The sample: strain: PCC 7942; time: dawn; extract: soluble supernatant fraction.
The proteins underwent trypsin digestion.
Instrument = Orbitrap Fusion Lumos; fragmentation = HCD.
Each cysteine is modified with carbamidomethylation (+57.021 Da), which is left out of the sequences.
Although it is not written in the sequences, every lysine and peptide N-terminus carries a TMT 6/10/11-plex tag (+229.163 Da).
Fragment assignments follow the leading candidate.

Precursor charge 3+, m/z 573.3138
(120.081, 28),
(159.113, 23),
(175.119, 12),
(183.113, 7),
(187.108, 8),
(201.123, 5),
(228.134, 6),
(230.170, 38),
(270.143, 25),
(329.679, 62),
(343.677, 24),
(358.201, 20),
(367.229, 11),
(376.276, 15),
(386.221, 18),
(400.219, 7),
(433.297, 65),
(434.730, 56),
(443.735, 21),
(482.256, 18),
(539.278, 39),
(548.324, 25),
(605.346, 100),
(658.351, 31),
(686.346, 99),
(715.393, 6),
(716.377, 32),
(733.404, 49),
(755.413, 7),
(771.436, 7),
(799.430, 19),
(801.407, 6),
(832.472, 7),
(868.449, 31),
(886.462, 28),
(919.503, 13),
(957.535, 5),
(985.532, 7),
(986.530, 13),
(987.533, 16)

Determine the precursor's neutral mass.
Take the m/z, subtract 1.00728, multiply what remains by 3, and you get 1716.920 Da.

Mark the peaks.
* 376.276 = y1
* 433.297 = y2
* 548.324 = y3
* 605.346 = y4
* 733.404 = y5
* 832.472 = y6
* 919.503 = y7
* 367.229 = b1
* 482.256 = b2
* 539.278 = b3
* 270.143 = b3²⁺
* 686.346 = b4
* 343.677 = b4²⁺
* 799.430 = b5
* 400.219 = b5²⁺
* 886.462 = b6
* 443.735 = b6²⁺
* 985.532 = b7
* 715.393 = y5-H2O
* 716.377 = y5-NH3
* 358.201 = y5-H2O²⁺
* 868.449 = b6-H2O
* 434.730 = b6-H2O²⁺
* 658.351 = a4
* 771.436 = a5
* 957.535 = a7
* 159.113 = int(SV-CO)
* 183.113 = int(IS-H2O)
* 187.108 = int(SV)
* 201.123 = int(IS)
* 228.134 = int(VQ)
* 120.081 = imm. F
* 230.170 = intact tag

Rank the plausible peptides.
HDGFISVQGDGK
Certainty: confident, 99%

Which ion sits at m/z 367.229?
The ion b1 accounts for m/z 367.229: the first residue (H), charge 1+.

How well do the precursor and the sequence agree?
Calculated m/z: 573.3140; error: -0.3 ppm.

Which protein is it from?
Glutamate-ammonia ligase, glutamine synthetase type III (Synpcc7942_0169, Q31RW8), residues 103 to 114 (other genes whose proteins hold it: 1).

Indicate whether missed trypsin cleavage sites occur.
Count: 0.